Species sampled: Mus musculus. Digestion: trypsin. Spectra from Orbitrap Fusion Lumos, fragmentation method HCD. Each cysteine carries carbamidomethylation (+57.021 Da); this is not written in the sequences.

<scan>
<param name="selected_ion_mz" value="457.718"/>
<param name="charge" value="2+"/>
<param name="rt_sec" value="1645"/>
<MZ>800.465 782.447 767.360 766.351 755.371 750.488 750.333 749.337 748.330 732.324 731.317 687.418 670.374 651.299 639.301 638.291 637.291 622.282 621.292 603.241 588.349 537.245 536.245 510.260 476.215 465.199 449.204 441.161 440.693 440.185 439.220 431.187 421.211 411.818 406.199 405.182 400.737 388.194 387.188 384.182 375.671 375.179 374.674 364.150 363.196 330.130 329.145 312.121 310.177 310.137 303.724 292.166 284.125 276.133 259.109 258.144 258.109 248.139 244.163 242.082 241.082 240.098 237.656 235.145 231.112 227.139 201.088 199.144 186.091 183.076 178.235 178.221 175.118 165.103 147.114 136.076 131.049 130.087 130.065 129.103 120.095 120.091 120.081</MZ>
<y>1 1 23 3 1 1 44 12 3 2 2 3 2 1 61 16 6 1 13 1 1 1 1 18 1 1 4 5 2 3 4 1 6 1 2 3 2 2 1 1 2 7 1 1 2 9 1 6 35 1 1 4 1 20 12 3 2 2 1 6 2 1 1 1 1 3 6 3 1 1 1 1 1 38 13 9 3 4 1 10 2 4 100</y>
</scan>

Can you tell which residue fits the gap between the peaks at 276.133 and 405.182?
A residue mass of 129.043, that of glutamate (E), matches the observed gap of 129.049.

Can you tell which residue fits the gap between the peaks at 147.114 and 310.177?
A residue mass of 163.063, that of tyrosine (Y), matches the observed gap of 163.063.

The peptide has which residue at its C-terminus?
K (lysine).

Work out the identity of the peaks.
147.114 y1
310.177 y2
439.220 y3
510.260 y4
639.301 y5
767.360 y6
384.182 y6(2+)
276.133 b2
405.182 b3
476.215 b4
129.103 y1-18
130.087 y1-17
292.166 y2-18
421.211 y3-18
621.292 y5-18
750.333 y6-17
375.179 y6-18(2+)
375.671 y6-17(2+)
259.109 b2-17
248.139 a2
449.204 precursor-17(2+)
183.076 internal-EA-18
201.088 internal-EA
240.098 internal-QE-18
258.109 internal-QE
312.121 internal-EAE-18
329.145 internal-QEA
330.130 internal-EAE
364.150 internal-AEY
120.081 imm. F
136.076 imm. Y

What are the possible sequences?
FQEAEYK
Assignment confidence: 99%

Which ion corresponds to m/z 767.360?
Assignment for m/z 767.360: y6, i.e. the last 6 residues (QEAEYK), charge 1+.

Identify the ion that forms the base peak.
Peak at m/z 120.081, assigned imm. F: the immonium ion of phenylalanine.